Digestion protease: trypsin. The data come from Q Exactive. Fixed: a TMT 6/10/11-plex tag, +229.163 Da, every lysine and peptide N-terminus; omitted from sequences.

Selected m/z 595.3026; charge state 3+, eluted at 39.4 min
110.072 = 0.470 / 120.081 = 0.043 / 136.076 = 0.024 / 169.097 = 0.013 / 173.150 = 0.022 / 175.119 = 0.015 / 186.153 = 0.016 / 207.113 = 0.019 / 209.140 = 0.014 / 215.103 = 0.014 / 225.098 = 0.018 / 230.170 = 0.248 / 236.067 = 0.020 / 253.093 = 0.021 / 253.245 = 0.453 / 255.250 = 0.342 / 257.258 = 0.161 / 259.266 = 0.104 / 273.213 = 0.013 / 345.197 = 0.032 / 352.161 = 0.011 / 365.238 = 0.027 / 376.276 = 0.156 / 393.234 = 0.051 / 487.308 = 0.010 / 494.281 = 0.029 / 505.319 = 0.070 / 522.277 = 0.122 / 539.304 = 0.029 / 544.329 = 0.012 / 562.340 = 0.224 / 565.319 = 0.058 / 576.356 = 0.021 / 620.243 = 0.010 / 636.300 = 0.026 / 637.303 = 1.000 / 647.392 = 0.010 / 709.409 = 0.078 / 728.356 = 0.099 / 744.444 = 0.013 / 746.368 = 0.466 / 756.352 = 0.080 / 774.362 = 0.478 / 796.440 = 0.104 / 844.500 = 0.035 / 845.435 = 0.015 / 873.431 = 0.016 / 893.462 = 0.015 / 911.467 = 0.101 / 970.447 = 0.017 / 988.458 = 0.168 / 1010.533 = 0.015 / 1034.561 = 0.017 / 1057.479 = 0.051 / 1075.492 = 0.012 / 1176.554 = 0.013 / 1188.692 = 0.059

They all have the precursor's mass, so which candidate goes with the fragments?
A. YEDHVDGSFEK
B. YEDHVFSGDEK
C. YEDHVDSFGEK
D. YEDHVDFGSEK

C fits best.

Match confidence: 99%
What each peak is:
imm. H: 110.072
imm. F: 120.081
imm. Y: 136.076
int(VD): 215.103
int(DH-28): 225.098
intact tag: 230.170
int(DH): 253.093
int(DHV): 352.161
a1: 365.238
y1: 376.276
b1: 393.234
y2-18: 487.308
a2: 494.281
y2: 505.319
b2: 522.277
y3-18: 544.329
y3: 562.340
b3: 637.303
y4: 709.409
a4: 746.368
b4-18: 756.352
b4: 774.362
y5: 796.440
a5: 845.435
b5: 873.431
y6-18: 893.462
y6: 911.467
b6-18: 970.447
b6: 988.458
y7: 1010.533
b7-18: 1057.479
b7: 1075.492